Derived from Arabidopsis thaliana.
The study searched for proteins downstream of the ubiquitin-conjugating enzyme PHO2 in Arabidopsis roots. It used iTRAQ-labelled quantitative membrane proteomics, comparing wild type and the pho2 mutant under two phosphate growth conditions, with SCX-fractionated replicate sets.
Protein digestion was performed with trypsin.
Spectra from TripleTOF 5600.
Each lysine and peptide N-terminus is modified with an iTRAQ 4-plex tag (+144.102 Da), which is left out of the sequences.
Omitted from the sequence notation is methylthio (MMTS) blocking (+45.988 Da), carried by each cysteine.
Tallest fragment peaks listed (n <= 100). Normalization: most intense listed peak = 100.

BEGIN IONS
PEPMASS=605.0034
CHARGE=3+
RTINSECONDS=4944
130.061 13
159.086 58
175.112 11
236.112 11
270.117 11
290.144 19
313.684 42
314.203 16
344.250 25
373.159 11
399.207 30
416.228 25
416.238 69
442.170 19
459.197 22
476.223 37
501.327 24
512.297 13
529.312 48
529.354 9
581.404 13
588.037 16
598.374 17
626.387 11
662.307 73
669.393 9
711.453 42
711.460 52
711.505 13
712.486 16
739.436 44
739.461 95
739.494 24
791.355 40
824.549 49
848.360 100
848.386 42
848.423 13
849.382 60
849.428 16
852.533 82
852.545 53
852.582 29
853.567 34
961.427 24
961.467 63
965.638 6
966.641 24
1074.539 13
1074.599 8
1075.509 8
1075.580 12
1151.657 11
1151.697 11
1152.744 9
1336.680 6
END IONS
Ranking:
#1 RDIPILLGEWWDR, 99%
Modified residues: only the fixed ones; Elemental formula: C82[13C]3H129N22[15N]O21; Monoisotopic mass: 1811.9804 Da; Intensity explained: 47%; Bond coverage: 9 of 12; Neutral mass: 1811.988 Da
Assigned peaks: y2 = 290.14, y3 = 476.22, y4 = 662.31, y5 = 791.36, y6 = 848.36, y7 = 961.47, y8 = 1074.54, b2 = 416.24, b3 = 529.31, b5 = 739.46, b6 = 852.55, b7 = 965.64, b9 = 1151.70, b10 2+ = 669.39, y3-NH3 = 459.20, b2-NH3 = 399.21, b3-NH3 = 512.30, a3 = 501.33, a6 = 824.55